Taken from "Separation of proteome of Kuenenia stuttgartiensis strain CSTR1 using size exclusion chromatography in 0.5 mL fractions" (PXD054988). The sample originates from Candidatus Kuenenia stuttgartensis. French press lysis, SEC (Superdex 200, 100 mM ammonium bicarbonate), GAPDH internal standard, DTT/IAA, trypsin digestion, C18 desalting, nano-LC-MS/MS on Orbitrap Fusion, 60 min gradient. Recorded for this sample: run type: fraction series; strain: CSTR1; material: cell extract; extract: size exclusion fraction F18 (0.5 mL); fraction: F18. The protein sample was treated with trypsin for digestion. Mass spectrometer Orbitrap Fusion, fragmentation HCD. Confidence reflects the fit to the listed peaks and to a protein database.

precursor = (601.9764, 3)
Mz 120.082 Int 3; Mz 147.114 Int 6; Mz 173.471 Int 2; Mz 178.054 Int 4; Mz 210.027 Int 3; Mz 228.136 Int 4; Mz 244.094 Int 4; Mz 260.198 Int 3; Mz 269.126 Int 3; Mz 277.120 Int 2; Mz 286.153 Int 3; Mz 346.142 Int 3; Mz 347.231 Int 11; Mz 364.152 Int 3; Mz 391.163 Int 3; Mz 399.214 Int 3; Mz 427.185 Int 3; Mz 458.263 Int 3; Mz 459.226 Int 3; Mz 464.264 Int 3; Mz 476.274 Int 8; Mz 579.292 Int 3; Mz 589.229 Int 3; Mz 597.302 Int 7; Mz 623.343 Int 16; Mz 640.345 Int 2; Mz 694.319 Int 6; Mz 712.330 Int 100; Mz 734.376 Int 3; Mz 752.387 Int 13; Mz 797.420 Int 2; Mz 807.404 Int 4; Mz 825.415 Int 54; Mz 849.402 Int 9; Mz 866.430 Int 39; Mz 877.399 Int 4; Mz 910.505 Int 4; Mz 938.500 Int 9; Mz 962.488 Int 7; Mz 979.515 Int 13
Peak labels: 147.114 y1 +K; 260.198 y2 +I; 347.231 y3 +S; 476.274 y4 +E; 623.343 y5 +F; 752.387 y6 +E; 866.430 y7 +N; 979.515 y8 +L; 286.153 b2 +ER; 597.302 b5 +PVD; 712.330 b6 +D; 825.415 b7 +I; 938.500 b8 +L; 458.263 y4-H2O; 734.376 y6-H2O; 849.402 y7-NH3; 962.488 y8-NH3; 269.126 b2-NH3; 464.264 b4-H2O; 579.292 b5-H2O; 694.319 b6-H2O; 807.404 b7-H2O; 797.420 a7; 910.505 a8; 228.136 LN internal; 244.094 NE internal; 277.120 EF internal; 346.142 FES-H2O internal; 364.152 FES internal; 391.163 NEF internal; 427.185 PVDD internal; 120.082 Imm-F
Putative IDs:
#1 ERPVDDILNEFESIK	0.99
Modified residues: none; Molecular formula: C79H126N20O28; Theoretical neutral mass: 1802.9050 Da; Precursor mass error: +1.3 ppm; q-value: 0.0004